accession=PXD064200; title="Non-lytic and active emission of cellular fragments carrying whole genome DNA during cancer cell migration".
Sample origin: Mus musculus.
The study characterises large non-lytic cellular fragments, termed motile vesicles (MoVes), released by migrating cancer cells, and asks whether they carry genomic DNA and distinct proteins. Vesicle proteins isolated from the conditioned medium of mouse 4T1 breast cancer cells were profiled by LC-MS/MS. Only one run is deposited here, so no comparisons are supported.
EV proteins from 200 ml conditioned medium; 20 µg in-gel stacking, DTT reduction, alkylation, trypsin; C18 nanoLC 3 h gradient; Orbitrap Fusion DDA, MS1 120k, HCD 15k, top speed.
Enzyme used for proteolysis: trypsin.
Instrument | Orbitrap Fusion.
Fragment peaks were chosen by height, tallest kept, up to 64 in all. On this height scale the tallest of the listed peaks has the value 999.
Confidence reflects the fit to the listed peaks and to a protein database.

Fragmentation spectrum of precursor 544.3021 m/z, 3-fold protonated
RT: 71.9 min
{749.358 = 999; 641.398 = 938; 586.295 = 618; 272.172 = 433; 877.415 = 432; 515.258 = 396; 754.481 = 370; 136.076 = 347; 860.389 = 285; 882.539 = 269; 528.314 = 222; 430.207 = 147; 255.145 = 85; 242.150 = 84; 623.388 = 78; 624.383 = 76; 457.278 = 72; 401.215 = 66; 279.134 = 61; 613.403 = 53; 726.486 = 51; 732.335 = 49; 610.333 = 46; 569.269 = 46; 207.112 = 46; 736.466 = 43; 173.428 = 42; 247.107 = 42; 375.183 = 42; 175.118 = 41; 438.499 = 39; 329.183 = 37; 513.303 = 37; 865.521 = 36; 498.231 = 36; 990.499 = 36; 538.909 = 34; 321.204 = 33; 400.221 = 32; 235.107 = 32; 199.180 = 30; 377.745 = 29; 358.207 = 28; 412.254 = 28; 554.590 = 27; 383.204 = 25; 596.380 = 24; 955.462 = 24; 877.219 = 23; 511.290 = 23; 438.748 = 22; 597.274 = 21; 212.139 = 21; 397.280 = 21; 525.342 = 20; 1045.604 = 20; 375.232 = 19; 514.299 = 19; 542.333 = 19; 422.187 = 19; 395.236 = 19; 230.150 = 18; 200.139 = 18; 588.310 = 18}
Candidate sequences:
1. KTQVALIQYANEPR - 99%
Modified residues: none
Theoretical neutral mass: 1629.8839 Da
Mass error: +0.4 ppm
Bonds covered: 12 of 13
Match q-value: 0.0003
Source protein: Integrin alpha-2 (Itga2, Q62469)
Protein positions: 205-218
Measured neutral mass: 1629.884 Da
Interpreted peaks: 175.118: y1 +R; 272.172: y2 +P; 401.215: y3 +E; 515.258: y4 +N; 586.295: y5 +A; 749.358: y6 +Y; 375.183: y6²⁺; 877.415: y7 +Q; 990.499: y8 +I; 230.150: b2 +KT; 358.207: b3 +Q; 457.278: b4 +V; 528.314: b5 +A; 641.398: b6 +L; 321.204: b6²⁺; 754.481: b7 +I; 377.745: b7²⁺; 882.539: b8 +Q; 1045.604: b9 +Y; 255.145: y2-NH3; 383.204: y3-H2O; 498.231: y4-NH3; 569.269: y5-NH3; 732.335: y6-NH3; 860.389: y7-NH3; 430.207: y7-H2O²⁺; 212.139: b2-H2O; 511.290: b5-NH3; 623.388: b6-H2O; 736.466: b7-H2O; 865.521: b8-NH3; 514.299: b9-H2O²⁺; 613.403: a6; 726.486: a7; 207.112: internal YA-CO; 235.107: internal YA; 242.150: internal IQ; 329.183: internal TQV; 397.280: internal VALI; 400.221: internal TQVA; 412.254: internal QVAL; 136.076: Y immonium